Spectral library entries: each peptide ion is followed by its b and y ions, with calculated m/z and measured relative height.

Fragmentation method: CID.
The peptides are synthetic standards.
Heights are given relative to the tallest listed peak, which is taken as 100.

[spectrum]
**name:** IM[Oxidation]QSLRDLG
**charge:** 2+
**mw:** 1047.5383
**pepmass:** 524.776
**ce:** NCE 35
189.123,2 (y2)|261.127,21 (b2)
287.171,1 (y5++)|304.150,1 (y3)
373.205,3 (b6++)|389.185,7 (b3)
394.717,2 (y7++)|430.718,44 (b7++)
460.251,17 (y4)|468.234,22 (y8++)
476.217,5 (b4)|487.260,100 (b8++)
573.336,9 (y5)|589.301,5 (b5)
660.367,21 (y6)|745.403,7 (b6)
788.426,64 (y7)|860.429,17 (b7)
935.461,4 (y8)|973.514,1 (b8)

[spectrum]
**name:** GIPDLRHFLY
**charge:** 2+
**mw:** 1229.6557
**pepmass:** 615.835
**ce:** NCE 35
182.081,1 (y1)|268.166,1 (b3)
295.165,2 (y2)|368.200,1 (y5++)
395.222,1 (b7++)|424.742,4 (y6++)
442.234,1 (y3)|468.756,8 (b8++)
482.256,1 (y7++)|496.277,1 (b5)
525.298,27 (b9++)|530.782,100 (y8++)
579.293,2 (y4)|587.324,11 (y9++)
652.378,1 (b6)|735.394,1 (y5)
789.437,2 (b7)|848.478,3 (y6)
936.505,2 (b8)|963.505,1 (y7)
1049.589,1 (b9)|1060.557,6 (y8)
1173.641,1 (y9)

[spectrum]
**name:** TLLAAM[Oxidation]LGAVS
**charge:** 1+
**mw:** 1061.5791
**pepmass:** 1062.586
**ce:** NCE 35
333.177,1 (y4)|399.260,1 (b4)
446.261,1 (y5)|470.297,1 (b5)
593.296,1 (y6)|617.333,2 (b6)
664.333,1 (y7)|730.417,6 (b7)
735.371,1 (y8)|787.438,4 (b8)
848.455,2 (y9)|858.475,25 (b9)
957.544,100 (b10)|961.539,1 (y10)

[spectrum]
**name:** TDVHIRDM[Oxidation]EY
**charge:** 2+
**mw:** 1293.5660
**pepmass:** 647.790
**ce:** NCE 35
182.081,1 (y1)|217.082,2 (b2)
311.124,1 (y2)|316.150,1 (b3)
365.147,1 (y5++)|419.214,2 (b7++)
453.209,15 (b4)|458.159,14 (y3)
490.219,38 (y7++)|492.732,7 (b8++)
539.753,100 (y8++)|557.253,50 (b9++)
566.293,24 (b5)|573.186,2 (y4)
597.266,4 (y9++)|722.394,6 (b6)
729.287,29 (y5)|837.421,13 (b7)
842.371,28 (y6)|979.430,14 (y7)
984.457,4 (b8)|1078.499,2 (y8)
1113.499,1 (b9)|1193.526,1 (y9)